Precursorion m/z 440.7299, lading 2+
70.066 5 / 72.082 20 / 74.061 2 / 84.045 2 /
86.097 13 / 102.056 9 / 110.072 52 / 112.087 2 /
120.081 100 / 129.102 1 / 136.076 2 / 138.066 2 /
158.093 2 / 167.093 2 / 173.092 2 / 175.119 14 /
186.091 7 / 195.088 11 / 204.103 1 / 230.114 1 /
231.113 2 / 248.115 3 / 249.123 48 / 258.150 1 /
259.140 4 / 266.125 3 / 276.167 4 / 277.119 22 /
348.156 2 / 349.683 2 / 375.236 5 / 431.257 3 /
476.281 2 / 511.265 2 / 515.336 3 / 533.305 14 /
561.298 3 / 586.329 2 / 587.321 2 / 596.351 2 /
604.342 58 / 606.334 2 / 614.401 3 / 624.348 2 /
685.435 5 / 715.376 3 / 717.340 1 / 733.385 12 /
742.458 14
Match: FEAGTVTR
How sure: very strong
Close rivals: nothing close
Chemical formula: C38H61N11O13; Calculated monoisotopic mass: 879.4450 Da; Precursor error: +0.2 ppm; Matched intensity: 69%; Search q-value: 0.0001; Organism: Myxococcus xanthus; Order not shown by the fragments: none
Assignments: 175.119 (y1), 276.167 (y2), 375.236 (y3), 476.281 (y4), 533.305 (y5), 604.342 (y6), 733.385 (y7), 277.119 (b2), 348.156 (b3), 158.093 (y1-NH3), 259.140 (y2-NH3), 258.150 (y5-H2O^2), 586.329 (y6-H2O), 587.321 (y6-NH3), 715.376 (y7-H2O), 249.123 (a2), 230.114 (internal-AGT), 72.082 (imm V), 74.061 (imm T), 84.045 (imm E-H2O), 102.056 (imm E), 112.087 (imm R-NH3), 120.081 (imm F)

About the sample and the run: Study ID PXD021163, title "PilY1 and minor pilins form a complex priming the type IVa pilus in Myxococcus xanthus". The sample comes from Myxococcus xanthus DK 1622. Conditions of this sample: strain: DK1622 derivative. Proteolysis was carried out with trypsin. Acquisition was done on Q Exactive.